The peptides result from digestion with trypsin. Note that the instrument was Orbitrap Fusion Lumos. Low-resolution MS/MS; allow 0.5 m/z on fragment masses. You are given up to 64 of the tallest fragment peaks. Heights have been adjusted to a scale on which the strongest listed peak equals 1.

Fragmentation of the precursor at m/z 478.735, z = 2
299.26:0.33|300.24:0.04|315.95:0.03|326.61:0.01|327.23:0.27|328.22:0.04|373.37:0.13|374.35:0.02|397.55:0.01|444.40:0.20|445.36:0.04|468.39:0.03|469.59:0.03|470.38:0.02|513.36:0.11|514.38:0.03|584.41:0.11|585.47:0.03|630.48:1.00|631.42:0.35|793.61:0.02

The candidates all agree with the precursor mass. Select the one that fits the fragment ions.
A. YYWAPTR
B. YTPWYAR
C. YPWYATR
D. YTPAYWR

Choose A, YYWAPTR.

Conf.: high, 99%
Annotated peaks:
630.48,y(5)
631.42,y(5) iso1
299.26,a(2)
327.23,b(2)
444.40,y(4)
373.37,y(3)
584.41,b(4)
513.36,b(3)
445.36,y(4) iso1
585.47,b(4) iso1
315.95,y(5) 2+
514.38,b(3) iso1
793.61,y(6)
374.35,y(3) iso1